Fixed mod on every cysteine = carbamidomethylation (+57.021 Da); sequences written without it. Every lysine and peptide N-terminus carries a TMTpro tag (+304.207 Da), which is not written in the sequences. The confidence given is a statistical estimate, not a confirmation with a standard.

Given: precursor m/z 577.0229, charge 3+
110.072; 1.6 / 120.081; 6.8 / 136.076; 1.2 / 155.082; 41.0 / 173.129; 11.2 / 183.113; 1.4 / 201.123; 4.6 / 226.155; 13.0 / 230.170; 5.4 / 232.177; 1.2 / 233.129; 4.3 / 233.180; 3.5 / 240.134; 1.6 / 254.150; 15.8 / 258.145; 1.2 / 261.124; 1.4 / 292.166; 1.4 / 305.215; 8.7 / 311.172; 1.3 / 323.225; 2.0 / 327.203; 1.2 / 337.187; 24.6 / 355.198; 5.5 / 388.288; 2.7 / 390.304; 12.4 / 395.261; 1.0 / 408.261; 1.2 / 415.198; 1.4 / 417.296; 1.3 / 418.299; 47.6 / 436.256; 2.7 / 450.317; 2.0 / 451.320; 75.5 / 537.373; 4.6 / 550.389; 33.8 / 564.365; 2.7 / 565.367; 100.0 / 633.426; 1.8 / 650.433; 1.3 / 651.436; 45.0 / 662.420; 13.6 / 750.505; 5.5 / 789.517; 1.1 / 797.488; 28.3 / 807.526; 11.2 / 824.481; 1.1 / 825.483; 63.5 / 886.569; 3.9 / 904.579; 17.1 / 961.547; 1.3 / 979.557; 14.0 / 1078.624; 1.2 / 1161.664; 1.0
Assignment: IFPYPGVTVK (firm, 99%)
Modified residues: only the fixed ones
Precursor error: -0.1 ppm
From protein: Glycogen debranching enzyme (AGL, A0A9F2NVA4)
Protein's organism: Python bivittatus
Neutral mass: 1728.047 Da
Assigned peaks: Imm-F at 120.08 | Imm-Y at 136.08 | int PG at 155.08 | int VT-CO at 173.13 | int VT-H2O at 183.11 | int VT at 201.12 | int PY-CO at 233.13 | int GVT-H2O at 240.13 | int PGV at 254.15 | int GVT at 258.15 | int PY at 261.12 | cleaved tag at 305.22 | int PGVT at 355.20 | a(1) at 390.30 | y(5)-H2O++ at 395.26 | int PYPG at 415.20 | b(1) at 418.30 | y(1) at 451.32 | a(2) at 537.37 | y(2) at 550.39 | b(2) at 565.37 | y(3)-H2O at 633.43 | y(3) at 651.44 | b(3) at 662.42 | y(4) at 750.51 | y(5)-H2O at 789.52 | a(4) at 797.49 | y(5) at 807.53 | b(4) at 825.48 | y(6)-H2O at 886.57 | y(6) at 904.58 | b(6)-H2O at 961.55 | b(6) at 979.56 | b(7) at 1078.62 | b(8)-H2O at 1161.66

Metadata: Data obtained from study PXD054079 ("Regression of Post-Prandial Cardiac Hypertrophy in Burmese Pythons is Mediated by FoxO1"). Taxonomy: Python bivittatus. The sample: material: heart ventricle tissue; mixed: pooled feeding timepoints (TMT multiplex). The sample was digested using trypsin. Acquisition instrument: Q Exactive HF-X. Fragments with a clear isotope pattern were recalculated as singly charged ions.